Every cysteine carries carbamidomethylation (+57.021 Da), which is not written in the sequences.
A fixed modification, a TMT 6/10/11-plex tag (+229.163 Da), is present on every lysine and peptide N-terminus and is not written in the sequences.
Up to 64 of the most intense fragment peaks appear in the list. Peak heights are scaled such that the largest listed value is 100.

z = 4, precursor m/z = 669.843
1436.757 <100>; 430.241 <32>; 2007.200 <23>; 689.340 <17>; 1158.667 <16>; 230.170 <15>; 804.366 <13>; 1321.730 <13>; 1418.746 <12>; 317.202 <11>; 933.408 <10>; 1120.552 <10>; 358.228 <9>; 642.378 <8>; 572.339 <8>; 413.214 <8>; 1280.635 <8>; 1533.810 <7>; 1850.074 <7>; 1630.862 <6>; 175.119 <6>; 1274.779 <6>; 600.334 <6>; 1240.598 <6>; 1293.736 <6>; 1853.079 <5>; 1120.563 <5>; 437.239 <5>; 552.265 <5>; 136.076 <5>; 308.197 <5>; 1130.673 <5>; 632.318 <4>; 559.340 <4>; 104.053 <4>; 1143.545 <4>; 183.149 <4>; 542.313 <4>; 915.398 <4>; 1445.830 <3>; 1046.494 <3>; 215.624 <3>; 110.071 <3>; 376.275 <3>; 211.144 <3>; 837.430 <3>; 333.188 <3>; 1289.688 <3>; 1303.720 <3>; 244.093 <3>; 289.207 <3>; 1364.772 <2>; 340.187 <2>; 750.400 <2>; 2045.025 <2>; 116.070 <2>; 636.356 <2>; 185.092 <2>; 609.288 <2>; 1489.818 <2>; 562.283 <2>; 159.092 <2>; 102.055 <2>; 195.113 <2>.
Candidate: SPWSNKYDPPLEDGAMPSAR
Confidence: 0.99
PTMs: only the fixed ones
Formula: C113[13C]8H184N28[15N]2O36S
Calculated monoisotopic mass: 2675.3419 Da
Explained intensity: 78%
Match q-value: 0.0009
Protein match: F-actin-capping protein subunit beta (CAPZB, P47756)
Species: Homo sapiens
Observed mass: 2675.343 Da
Marked peaks:
ion	m/z
Imm-E	102.055
Imm-M	104.053
Imm-Y	136.076
Imm-W	159.092
y1	175.119
internal-PL-28	183.149
internal-PS	185.092
internal-PP	195.113
internal-PL	211.144
y4^2	215.624
whole tag	230.170
internal-DGA	244.093
a1	289.207
internal-PPL	308.197
b1	317.202
y3	333.188
internal-PLE	340.187
y4-17	413.214
y4	430.241
internal-PPLE	437.239
internal-PPLED	552.265
internal-SNK	559.340
a3	572.339
b3	600.334
internal-PPLEDG	609.288
y6	632.318
internal-KYD	636.356
y7	689.340
internal-NKYD	750.400
y8	804.366
y9-18	915.398
y9	933.408
y10	1046.494
a6	1130.673
y11	1143.545
b6	1158.667
y12	1240.598
a7	1293.736
b7-18	1303.720
b7	1321.730
b8-18	1418.746
b8	1436.757
b9	1533.810
b10	1630.862
b14	2045.025

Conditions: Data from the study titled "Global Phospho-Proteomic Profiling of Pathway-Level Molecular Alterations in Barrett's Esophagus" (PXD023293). The sample originates from Homo sapiens. Conditions of this sample: material: esophageal biopsy; multiplexed: Barrett's esophagus, paired adjacent normal and non-Barrett's control biopsies. Protease used: trypsin. Instrument: Q Exactive HF-X. Where isotope peaks gave a fragment's charge, it was converted to its singly charged m/z.